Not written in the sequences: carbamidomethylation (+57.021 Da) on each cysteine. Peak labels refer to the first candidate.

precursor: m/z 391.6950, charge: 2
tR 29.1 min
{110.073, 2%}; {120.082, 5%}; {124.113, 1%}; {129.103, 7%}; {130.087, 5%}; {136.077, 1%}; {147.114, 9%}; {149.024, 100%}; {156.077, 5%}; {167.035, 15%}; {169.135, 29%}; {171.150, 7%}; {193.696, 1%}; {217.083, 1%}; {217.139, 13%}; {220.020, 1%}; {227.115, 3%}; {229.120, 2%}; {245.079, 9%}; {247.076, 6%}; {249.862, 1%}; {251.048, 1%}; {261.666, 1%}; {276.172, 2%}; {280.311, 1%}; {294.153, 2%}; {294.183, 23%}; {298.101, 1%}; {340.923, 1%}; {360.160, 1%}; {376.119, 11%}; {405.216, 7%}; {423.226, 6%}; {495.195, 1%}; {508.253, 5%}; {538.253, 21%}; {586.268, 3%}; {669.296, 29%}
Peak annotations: [(120.082, "F immonium"), (129.103, "y1-H2O"), (130.087, "y1-NH3"), (147.114, "y1"), (217.139, "a2"), (276.172, "y2-H2O"), (294.183, "y2"), (360.160, "b3"), (376.119, "internal MDE"), (405.216, "y3-H2O"), (423.226, "y3"), (538.253, "y4"), (669.296, "y5")]
Peptide call: LMDEFK (50%); or IMDEFK (50%)
Precursor neutral mass: 781.375 Da

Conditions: Species: Homo sapiens. Cleavage enzyme: trypsin. The fragments were produced by HCD.